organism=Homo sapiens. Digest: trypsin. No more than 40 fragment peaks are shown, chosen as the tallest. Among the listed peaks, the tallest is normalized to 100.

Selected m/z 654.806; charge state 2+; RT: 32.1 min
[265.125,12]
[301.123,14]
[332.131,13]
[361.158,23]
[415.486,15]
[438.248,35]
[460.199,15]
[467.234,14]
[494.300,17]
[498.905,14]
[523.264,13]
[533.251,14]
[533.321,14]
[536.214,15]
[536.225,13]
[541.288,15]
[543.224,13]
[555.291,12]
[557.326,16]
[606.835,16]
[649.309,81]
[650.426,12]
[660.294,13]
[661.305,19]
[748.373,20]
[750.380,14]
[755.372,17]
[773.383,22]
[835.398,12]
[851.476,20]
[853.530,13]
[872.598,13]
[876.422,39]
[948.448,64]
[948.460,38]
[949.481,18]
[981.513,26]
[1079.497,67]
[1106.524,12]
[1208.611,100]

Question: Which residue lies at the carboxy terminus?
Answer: Arginine, symbol R.

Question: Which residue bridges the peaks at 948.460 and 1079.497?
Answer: The gap amounts to 131.037; the matching residue is methionine (M) at residue mass 131.040.

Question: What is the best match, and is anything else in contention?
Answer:
- TQMAEVLPS[Phospho]PR [99%]

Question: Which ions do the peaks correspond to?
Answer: internal MAE = 332.131, b3 = 361.158, y4-H3PO4 = 438.248, y4 = 536.225, b5-H2O = 543.224, y10-H3PO4 2+ = 555.291, y5 = 649.309, b6 = 660.294, y6 = 748.373, b7-H2O = 755.372, b7 = 773.383, y8 = 948.460, y9-H3PO4 = 981.513, y9 = 1079.497

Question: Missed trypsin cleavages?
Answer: No missed cleavages.

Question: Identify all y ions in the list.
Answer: y4, y5, y6, y8 and y9.

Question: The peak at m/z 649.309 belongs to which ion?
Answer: mz=649.309; ion=y5; description=the last 5 residues (LPSPR), charge 1+